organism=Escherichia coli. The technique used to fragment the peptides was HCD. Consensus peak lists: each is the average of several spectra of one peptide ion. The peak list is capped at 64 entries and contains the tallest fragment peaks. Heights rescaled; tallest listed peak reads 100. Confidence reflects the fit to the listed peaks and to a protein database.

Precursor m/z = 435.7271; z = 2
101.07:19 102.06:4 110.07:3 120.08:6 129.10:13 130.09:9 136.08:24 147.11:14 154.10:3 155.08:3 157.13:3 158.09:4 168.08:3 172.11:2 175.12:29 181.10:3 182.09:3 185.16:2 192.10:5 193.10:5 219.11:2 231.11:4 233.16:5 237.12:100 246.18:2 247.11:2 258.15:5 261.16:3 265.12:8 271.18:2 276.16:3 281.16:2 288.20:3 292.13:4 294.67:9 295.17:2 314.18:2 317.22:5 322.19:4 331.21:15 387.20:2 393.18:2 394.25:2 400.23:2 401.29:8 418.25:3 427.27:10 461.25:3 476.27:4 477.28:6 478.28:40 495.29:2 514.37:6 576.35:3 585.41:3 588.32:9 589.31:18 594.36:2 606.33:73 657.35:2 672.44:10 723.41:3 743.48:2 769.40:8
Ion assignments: 175.12 -> y1; 331.21 -> y3; 478.28 -> y4; 606.33 -> y5; 769.40 -> y6; 265.12 -> b2; 393.18 -> b3; 158.09 -> y1-NH3; 314.18 -> y3-NH3; 461.25 -> y4-NH3; 589.31 -> y5-NH3; 247.11 -> b2-H2O; 237.12 -> a2; 292.13 -> int. YQ; 101.07 -> Q immonium; 120.08 -> F immonium; 136.08 -> Y immonium
Likeliest peptide: TYQFGVR
Posterior probability: 0.99
Modified residues: none | Calculated mass: 869.4396 Da | Cleavages seen: 5 of 6 | Residues whose order the peaks leave open: G5-V6